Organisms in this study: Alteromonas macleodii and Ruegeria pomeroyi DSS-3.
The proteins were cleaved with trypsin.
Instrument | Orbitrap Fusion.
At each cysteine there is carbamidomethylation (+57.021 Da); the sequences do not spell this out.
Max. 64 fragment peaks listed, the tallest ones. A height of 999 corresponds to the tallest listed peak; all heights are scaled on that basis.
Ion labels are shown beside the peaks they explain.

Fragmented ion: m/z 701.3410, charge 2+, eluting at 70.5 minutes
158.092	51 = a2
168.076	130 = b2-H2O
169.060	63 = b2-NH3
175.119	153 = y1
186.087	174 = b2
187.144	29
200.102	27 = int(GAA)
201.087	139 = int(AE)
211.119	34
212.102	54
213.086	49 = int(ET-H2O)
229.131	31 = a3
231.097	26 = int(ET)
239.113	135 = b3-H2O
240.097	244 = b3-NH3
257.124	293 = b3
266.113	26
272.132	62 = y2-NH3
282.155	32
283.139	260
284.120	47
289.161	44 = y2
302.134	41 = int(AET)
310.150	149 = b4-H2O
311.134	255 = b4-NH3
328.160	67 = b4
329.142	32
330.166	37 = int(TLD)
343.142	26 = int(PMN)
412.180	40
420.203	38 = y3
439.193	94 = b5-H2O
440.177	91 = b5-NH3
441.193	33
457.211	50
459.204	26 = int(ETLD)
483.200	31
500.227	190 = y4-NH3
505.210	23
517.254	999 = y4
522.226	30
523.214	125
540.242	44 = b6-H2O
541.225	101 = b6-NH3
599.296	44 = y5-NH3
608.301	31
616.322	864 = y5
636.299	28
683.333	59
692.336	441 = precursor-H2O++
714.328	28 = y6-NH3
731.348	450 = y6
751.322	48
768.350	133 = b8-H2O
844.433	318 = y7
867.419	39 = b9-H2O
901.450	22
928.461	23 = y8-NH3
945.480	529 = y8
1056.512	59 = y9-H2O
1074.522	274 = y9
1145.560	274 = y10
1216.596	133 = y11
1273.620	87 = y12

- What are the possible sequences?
  QGAAETLDVPMNR
Conf.: 0.99
Competing matches: nothing close

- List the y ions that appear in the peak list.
  y1, y2, y3, y4, y5, y6, y7, y8, y9, y10, y11 and y12.

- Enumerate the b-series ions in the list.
  b2, b3 and b4.